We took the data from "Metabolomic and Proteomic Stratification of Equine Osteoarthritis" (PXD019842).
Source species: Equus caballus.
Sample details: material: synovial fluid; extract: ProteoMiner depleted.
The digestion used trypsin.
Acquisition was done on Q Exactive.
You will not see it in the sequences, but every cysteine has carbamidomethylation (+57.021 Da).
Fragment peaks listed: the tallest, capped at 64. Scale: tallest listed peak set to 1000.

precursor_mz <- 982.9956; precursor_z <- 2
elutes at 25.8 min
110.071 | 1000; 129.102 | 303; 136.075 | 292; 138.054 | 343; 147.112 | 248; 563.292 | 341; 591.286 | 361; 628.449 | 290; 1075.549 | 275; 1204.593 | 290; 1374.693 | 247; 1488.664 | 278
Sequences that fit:
- [Gln->pyro-Glu]-QLTQHAVEGDCDVRLLK	0.90
Elemental formula: C83H137N25O28S | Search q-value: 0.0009 | Species: Equus caballus | Residues whose order the peaks leave open: Q1-H5, A6-V7, G9-D12, V13-L16
Matched peaks: imm. H = 110.07; b5 = 591.29; a5 = 563.29; y1-18 = 129.10; y5 = 628.45; y10 = 1204.59; y9 = 1075.55; y1 = 147.11; y12 = 1374.69